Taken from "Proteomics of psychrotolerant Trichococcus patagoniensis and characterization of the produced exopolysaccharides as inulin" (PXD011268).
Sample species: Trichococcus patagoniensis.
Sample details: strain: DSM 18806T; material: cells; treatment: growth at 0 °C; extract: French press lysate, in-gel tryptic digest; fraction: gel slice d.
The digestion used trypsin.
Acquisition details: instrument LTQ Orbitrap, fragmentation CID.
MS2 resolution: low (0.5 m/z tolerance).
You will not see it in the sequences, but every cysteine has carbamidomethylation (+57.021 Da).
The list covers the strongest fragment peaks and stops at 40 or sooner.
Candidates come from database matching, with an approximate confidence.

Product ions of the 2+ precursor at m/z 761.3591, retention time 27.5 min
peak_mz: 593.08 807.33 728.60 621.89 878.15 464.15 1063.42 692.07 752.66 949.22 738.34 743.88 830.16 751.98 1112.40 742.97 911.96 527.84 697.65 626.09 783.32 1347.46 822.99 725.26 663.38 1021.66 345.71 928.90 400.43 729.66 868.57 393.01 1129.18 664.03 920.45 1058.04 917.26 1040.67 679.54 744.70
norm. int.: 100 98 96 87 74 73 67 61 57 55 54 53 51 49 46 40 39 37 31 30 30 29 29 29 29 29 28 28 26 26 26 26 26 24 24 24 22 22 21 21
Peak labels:
393.01 → y3
464.15 → y4
593.08 → y5
692.07 → y6
807.33 → y7
878.15 → y8
949.22 → y9
1063.42 → y10
345.71 → b3
830.16 → b8
1129.18 → b11
1347.46 → b13
626.09 → b6-H2O
751.98 → p-H2O++
Candidate sequences:
1. MVDLNAADVEAAM[Oxidation]R [99%]
PTMs: oxidation on M13
Chemical formula: C61H104N18O23S2
Calculated mass: 1520.6963 Da
Precursor error: +4.8 ppm
Matched intensity: 45%
Source protein: Large ribosomal subunit protein uL11 (rplK, A0A2T5IJA7)
Organism: Trichococcus patagoniensis
Observed mass: 1520.704 Da